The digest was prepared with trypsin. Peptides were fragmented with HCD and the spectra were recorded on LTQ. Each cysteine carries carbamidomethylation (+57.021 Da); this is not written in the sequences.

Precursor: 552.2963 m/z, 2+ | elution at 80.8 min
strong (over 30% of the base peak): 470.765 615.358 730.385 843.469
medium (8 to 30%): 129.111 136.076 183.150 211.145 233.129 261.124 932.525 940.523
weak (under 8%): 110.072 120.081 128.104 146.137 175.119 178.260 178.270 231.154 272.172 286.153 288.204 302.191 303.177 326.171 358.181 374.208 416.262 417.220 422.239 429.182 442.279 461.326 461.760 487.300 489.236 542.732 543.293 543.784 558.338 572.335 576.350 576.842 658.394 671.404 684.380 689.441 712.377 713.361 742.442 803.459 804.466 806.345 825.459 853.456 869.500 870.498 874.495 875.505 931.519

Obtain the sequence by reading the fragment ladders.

The 2+ precursor ion, m/z 552.2963, has neutral mass 1102.578 Da.

The y series is read from the C-terminus and starts from water plus a proton (19.018):
y1 175.119: +156.101 = R
y2 303.177: +128.058 = Q
y3 416.262: +113.085 = L/I
y4 487.300: +71.038 = A
y5 558.338: +71.038 = A
y6 615.358: +57.020 = G
y7 730.385: +115.027 = a gap consistent with D
y8 843.469: +113.084 = L/I
y9 940.523: +97.054 = P
Remainder from the last y ion to MH+: 163.06 = Y

b series, read from the N-terminus, beginning at a proton (1.007):
b2 261.124: +260.117 = tentatively L/I + M(+15.99), or P + Y, order unknown
b3 374.208: +113.084 = L/I
b4 489.236: +115.028 = a gap consistent with D

Sequence with mass gaps: YPL(115.028 Da)GAALQR. Any L could be I.

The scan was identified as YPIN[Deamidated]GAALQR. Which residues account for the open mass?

115.028 Da is N[Deamidated], whose residues add up to 115.027.
Calculated mass 1102.577 Da; observed 1102.578 Da.

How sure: 99%
Annotation: {"136.076": "Imm-Y", "175.119": "y1", "183.150": "int PI-CO", "211.145": "int PI", "233.129": "a2", "261.124": "b2", "286.153": "y2-NH3", "303.177": "y2", "326.171": "int PIN[Deamidated]", "374.208": "b3", "416.262": "y3", "422.239": "y8²⁺", "470.765": "y9²⁺", "487.300": "y4", "489.236": "b4", "543.293": "prec-H2O²⁺", "543.784": "prec-NH3²⁺", "558.338": "y5", "615.358": "y6", "713.361": "y7-NH3", "730.385": "y7", "843.469": "y8", "940.523": "y9"}